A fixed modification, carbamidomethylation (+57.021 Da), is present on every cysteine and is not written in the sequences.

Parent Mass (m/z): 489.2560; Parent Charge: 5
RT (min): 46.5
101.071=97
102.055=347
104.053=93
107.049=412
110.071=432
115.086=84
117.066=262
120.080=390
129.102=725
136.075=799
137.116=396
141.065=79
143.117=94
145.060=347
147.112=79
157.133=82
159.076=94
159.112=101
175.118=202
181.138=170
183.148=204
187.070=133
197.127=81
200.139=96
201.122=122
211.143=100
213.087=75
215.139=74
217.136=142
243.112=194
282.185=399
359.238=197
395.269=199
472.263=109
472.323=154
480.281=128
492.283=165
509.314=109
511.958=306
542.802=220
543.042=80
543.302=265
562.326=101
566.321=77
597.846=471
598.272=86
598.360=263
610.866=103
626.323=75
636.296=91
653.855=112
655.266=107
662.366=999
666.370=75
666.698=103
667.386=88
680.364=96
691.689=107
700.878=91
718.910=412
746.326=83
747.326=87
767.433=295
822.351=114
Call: SGETAKGDYPLEAVRMQHLIAR - 99%
Modified residues: none; Chemical formula: C105H172N32O33S; Theoretical neutral mass: 2441.2485 Da; Error: -2.0 ppm; Share of listed intensity explained: 49%; Bonds covered: 10 of 21; From protein: Pyruvate kinase PKM (PKM, P14618); Species: Homo sapiens; Precursor neutral mass: 2441.244 Da; Order not fixed by the main ion series: S1-G2, E3-D8, V14-H18, I20-A21
Fragment matches:
101.071=97 "imm(Q)"
102.055=347 "imm(E)"
104.053=93 "imm(M)"
107.049=412 "n/a"
110.071=432 "imm(H)"
115.086=84 "n/a"
117.066=262 "a2"
120.080=390 "n/a"
129.102=725 "n/a"
136.075=799 "imm(Y)"
137.116=396 "n/a"
141.065=79 "n/a"
143.117=94 "n/a"
145.060=347 "b2"
147.112=79 "n/a"
157.133=82 "n/a"
159.076=94 "internal GE-CO"
159.112=101 "n/a"
175.118=202 "y1"
181.138=170 "n/a"
183.148=204 "internal PL-CO"
187.070=133 "internal GE"
197.127=81 "n/a"
200.139=96 "internal AK"
201.122=122 "n/a"
211.143=100 "internal PL"
213.087=75 "n/a"
215.139=74 "n/a"
217.136=142 "n/a"
243.112=194 "n/a"
282.185=399 "n/a"
359.238=197 "y3"
395.269=199 "n/a"
472.263=109 "n/a"
472.323=154 "y4"
480.281=128 "n/a"
492.283=165 "n/a"
509.314=109 "n/a"
511.958=306 "y13+++"
542.802=220 "n/a"
543.042=80 "n/a"
543.302=265 "n/a"
562.326=101 "y9++"
566.321=77 "n/a"
597.846=471 "y10++"
598.272=86 "n/a"
598.360=263 "n/a"
610.866=103 "n/a"
626.323=75 "n/a"
636.296=91 "n/a"
653.855=112 "y11-NH3++"
655.266=107 "n/a"
662.366=999 "y11++"
666.370=75 "n/a"
666.698=103 "n/a"
667.386=88 "n/a"
680.364=96 "n/a"
691.689=107 "n/a"
700.878=91 "n/a"
718.910=412 "y12++"
746.326=83 "b8"
747.326=87 "n/a"
767.433=295 "y13++"
822.351=114 "n/a"

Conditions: organism=Homo sapiens. Peptides were fragmented with HCD.